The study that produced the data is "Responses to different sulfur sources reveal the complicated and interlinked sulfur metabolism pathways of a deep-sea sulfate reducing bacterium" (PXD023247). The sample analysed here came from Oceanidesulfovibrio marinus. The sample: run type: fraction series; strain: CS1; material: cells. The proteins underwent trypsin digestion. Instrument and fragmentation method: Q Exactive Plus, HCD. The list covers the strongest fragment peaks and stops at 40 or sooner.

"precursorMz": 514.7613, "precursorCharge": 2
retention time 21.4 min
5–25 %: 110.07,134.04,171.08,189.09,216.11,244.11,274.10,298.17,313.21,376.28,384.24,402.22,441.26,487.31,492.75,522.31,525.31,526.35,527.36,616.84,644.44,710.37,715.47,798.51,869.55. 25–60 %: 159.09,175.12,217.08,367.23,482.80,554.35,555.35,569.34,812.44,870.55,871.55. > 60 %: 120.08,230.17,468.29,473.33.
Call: TDGWTPPVR
Est. probability: 99%
Chemical formula: C46H69N13O14 | Mass error: -0.6 ppm | Intensity explained: 26% | Bond coverage: 5 of 8 | Taxon: Oceanidesulfovibrio marinus | Neutral mass: 1027.508 Da
Matched peaks:
159.09	W immonium
175.12	y(1)
189.09	a(2)
217.08	b(2)
274.10	b(3)
468.29	y(4)
569.34	y(5)
812.44	y(7)